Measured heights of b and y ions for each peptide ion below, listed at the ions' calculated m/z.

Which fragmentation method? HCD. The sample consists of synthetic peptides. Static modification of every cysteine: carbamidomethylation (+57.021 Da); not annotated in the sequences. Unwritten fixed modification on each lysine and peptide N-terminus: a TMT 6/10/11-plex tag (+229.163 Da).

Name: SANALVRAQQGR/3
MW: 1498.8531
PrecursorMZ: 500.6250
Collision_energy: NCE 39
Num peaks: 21
175.119 42 y1
232.140 11 y2
317.202 10 b1
358.202 3 y6 2+
360.199 13 y3
388.239 18 b2
407.736 5 y7 2+
464.278 4 y8 2+
471.290 25 b7 2+
488.258 19 y4
499.796 8 y9 2+
502.282 66 b3
506.809 7 b8 2+
559.295 54 y5
570.838 24 b9 2+
573.319 100 b4
592.336 13 y11 2+
634.867 15 b10 2+
663.378 27 b11 2+
686.403 42 b5
785.472 7 b6

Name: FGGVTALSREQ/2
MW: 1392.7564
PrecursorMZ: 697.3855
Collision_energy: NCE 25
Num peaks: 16
147.076 17 y1
276.119 7 y2
377.239 56 b1
432.220 3 y3
434.260 13 b2
491.282 7 b3
519.252 9 y4
559.830 59 b9 2+
590.350 25 b4
624.351 100 b10 2+
632.336 7 y5
703.373 13 y6
804.421 15 y7
875.519 20 b7
960.511 7 y9
1017.532 25 y10

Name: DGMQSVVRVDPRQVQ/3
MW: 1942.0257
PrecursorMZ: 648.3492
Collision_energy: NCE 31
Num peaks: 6
147.076 1 y1
345.197 1 b1
551.797 2 b8 2+
627.357 49 y5
658.845 100 b10 2+
841.453 1 y7

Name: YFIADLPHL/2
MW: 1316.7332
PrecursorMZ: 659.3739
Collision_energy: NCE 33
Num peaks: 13
269.161 39 y2
366.214 70 y3
393.234 9 b1
479.298 11 y4
540.302 11 b2
593.827 20 b8 2+
594.325 12 y5
653.386 14 b3
665.362 1 y6
724.423 7 b4
839.450 100 b5
952.534 56 b6
1049.587 1 b7

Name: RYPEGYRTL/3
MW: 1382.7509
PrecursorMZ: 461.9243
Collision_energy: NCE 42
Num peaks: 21
132.102 22 y1
193.639 100 b1 2+
233.150 19 y2
323.697 4 b3 2+
386.271 24 b1
388.219 32 b4 2+
389.251 10 y3
416.729 55 b5 2+
418.219 12 y7 2+
498.261 31 b6 2+
499.751 2 y8 2+
549.335 3 b2
552.314 12 y4
576.312 2 b7 2+
609.336 86 y5
738.378 33 y6
775.430 2 b4
832.451 9 b5
835.431 29 y7
995.515 4 b6
998.494 6 y8

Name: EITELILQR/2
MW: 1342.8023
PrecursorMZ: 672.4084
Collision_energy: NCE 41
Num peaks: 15
175.119 43 y1
303.178 8 y2
359.213 36 b1
416.262 7 y3
472.297 17 b2
529.346 8 y4
573.345 12 b3
642.430 21 y5
702.387 100 b4
771.472 9 y6
815.471 96 b5
872.520 20 y7
928.555 36 b6
985.604 26 y8
1041.639 8 b7